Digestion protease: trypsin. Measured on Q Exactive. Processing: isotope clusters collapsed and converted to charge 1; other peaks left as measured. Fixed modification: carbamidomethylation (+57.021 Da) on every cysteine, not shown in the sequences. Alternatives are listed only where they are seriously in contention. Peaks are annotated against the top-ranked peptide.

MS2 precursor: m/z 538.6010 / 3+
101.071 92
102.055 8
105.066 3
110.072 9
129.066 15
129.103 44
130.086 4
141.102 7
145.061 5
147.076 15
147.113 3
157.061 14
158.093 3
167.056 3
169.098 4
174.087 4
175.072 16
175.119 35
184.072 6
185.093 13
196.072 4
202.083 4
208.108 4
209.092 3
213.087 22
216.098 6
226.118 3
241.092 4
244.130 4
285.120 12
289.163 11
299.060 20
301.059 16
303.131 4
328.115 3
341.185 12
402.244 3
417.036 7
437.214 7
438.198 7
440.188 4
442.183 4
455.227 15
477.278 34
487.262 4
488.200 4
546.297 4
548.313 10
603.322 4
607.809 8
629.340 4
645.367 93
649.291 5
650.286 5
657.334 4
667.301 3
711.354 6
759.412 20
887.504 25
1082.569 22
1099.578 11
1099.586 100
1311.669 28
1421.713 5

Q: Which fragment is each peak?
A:
| m/z | ion |
|---|---|
| 175.119 | y1 |
| 477.278 | y4 |
| 548.313 | y5 |
| 645.367 | y6 |
| 759.412 | y7 |
| 887.504 | y8 |
| 1099.586 | y10 |
| 607.809 | y11^2+ |
| 1311.669 | y12 |
| 175.072 | b2 |
| 303.131 | b3 |
| 158.093 | y1-17 |
| 1082.569 | y10-17 |
| 1421.713 | y13-18 |
| 711.354 | y13-18^2+ |
| 157.061 | b2-18 |
| 285.120 | b3-18 |
| 147.076 | a2 |
| 141.102 | int(PA-28) |
| 169.098 | int(PA) |
| 185.093 | int(PD-28) |
| 213.087 | int(PD) |
| 216.098 | int(SQ) |
| 226.118 | int(QP) |
| 244.130 | int(DK) |
| 328.115 | int(DPD) |
| 341.185 | int(PDK) |
| 438.198 | int(QPDP) |
| 455.227 | int(PDKN) |
| 667.301 | int(PDPDKN) |
| 101.071 | imm Q |

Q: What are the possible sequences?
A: SSQPDPDKNPASSKR
Confidence: high
Other candidates: none

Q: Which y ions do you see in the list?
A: y1, y4, y5, y6, y7, y8, y10, y11 and y12.